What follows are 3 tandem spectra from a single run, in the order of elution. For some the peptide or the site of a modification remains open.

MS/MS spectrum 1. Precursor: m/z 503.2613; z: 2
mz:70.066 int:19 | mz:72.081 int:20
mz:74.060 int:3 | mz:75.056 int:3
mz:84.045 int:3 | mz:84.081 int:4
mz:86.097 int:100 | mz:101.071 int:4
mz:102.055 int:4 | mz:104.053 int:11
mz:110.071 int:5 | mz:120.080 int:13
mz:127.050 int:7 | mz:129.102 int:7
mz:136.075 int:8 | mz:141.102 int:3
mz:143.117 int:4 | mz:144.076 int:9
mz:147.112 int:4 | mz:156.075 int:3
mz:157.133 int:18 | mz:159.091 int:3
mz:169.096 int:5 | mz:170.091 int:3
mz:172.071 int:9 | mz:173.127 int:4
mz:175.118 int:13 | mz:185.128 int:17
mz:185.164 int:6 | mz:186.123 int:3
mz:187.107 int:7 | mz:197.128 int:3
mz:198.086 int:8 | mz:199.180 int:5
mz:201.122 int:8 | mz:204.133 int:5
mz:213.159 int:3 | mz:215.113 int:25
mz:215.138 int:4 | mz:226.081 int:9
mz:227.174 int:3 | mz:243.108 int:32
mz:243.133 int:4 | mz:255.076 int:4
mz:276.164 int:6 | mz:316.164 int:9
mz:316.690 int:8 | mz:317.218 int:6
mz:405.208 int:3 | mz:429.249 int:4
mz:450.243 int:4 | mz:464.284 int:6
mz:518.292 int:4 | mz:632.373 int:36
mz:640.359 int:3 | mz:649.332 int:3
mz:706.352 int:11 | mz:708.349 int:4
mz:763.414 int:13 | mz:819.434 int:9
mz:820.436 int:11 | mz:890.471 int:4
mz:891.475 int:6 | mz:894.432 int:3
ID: (+57.02)-NAMPAFLGK - likely, 65% / anything else - unlikely, 35%
Fragment annotation:
mz:70.066 int:19 Imm-P | mz:72.081 int:20 none
mz:74.060 int:3 none | mz:75.056 int:3 none
mz:84.045 int:3 none | mz:84.081 int:4 Imm-K-NH3
mz:86.097 int:100 Imm-L/I | mz:101.071 int:4 none
mz:102.055 int:4 none | mz:104.053 int:11 Imm-M
mz:110.071 int:5 none | mz:120.080 int:13 Imm-F
mz:127.050 int:7 none | mz:129.102 int:7 y(1)-H2O+
mz:136.075 int:8 none | mz:141.102 int:3 int. PA-CO
mz:143.117 int:4 none | mz:144.076 int:9 a(1)+
mz:147.112 int:4 y(1)+ | mz:156.075 int:3 none
mz:157.133 int:18 none | mz:159.091 int:3 none
mz:169.096 int:5 int. PA | mz:170.091 int:3 none
mz:172.071 int:9 b(1)+ | mz:173.127 int:4 none
mz:175.118 int:13 none | mz:185.128 int:17 none
mz:185.164 int:6 none | mz:186.123 int:3 y(2)-H2O+
mz:187.107 int:7 y(2)-NH3+ | mz:197.128 int:3 none
mz:198.086 int:8 none | mz:199.180 int:5 none
mz:201.122 int:8 none | mz:204.133 int:5 y(2)+
mz:213.159 int:3 none | mz:215.113 int:25 a(2)+
mz:215.138 int:4 none | mz:226.081 int:9 b(2)-NH3+
mz:227.174 int:3 none | mz:243.108 int:32 b(2)+
mz:243.133 int:4 none | mz:255.076 int:4 none
mz:276.164 int:6 none | mz:316.164 int:9 int. PAF
mz:316.690 int:8 y(6)++ | mz:317.218 int:6 y(3)+
mz:405.208 int:3 none | mz:429.249 int:4 int. PAFL
mz:450.243 int:4 none | mz:464.284 int:6 y(4)+
mz:518.292 int:4 y(5)-NH3+ | mz:632.373 int:36 y(6)+
mz:640.359 int:3 none | mz:649.332 int:3 none
mz:706.352 int:11 none | mz:708.349 int:4 none
mz:763.414 int:13 y(7)+ | mz:819.434 int:9 none
mz:820.436 int:11 none | mz:890.471 int:4 none
mz:891.475 int:6 none | mz:894.432 int:3 none

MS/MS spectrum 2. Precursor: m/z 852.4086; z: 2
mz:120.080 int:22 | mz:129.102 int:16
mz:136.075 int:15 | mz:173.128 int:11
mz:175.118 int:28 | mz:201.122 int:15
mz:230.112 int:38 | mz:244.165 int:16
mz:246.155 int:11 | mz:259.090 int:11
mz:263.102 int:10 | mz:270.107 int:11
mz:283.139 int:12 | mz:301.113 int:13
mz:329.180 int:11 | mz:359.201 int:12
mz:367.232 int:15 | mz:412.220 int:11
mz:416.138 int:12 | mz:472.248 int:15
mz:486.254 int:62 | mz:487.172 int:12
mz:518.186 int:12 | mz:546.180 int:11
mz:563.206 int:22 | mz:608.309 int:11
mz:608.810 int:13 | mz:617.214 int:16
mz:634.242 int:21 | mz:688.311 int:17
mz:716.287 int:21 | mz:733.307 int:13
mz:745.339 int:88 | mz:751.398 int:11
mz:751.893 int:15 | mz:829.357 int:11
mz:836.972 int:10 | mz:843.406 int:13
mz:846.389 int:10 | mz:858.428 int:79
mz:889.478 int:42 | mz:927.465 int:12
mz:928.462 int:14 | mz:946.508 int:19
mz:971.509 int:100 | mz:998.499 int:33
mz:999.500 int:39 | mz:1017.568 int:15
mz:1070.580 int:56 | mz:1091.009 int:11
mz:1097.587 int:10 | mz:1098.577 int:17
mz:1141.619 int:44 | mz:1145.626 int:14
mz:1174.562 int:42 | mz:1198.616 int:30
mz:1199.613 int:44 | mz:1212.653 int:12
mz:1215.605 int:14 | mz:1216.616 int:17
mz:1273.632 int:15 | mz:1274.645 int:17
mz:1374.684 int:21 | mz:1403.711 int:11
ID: no reliable match

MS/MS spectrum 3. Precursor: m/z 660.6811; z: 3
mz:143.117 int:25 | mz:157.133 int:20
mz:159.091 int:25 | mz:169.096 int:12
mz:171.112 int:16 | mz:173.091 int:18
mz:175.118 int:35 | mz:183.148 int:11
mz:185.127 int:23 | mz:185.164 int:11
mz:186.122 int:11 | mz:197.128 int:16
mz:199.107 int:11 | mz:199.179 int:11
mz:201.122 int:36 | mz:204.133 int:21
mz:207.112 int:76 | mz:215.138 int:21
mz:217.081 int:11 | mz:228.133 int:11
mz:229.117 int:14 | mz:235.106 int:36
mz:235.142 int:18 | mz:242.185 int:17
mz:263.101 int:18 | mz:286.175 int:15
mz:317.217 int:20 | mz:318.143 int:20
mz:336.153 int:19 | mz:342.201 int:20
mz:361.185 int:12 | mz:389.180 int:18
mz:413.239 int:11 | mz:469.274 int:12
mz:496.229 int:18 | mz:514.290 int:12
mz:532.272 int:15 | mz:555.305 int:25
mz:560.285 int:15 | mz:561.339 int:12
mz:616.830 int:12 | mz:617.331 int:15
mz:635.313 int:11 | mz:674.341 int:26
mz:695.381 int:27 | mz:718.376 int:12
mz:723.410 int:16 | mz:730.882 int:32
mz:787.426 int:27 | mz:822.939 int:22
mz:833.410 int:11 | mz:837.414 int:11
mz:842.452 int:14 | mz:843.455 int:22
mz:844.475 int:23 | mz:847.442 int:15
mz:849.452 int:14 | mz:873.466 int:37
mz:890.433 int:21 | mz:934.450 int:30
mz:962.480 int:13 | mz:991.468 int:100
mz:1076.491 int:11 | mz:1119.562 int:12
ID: unknown

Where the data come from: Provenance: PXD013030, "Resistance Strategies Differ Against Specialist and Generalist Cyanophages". Recorded for this sample: organism: Synechococcus; treatment: cyanophage infection. Digested with trypsin. MS/MS on Q Exactive, fragmentation by HCD.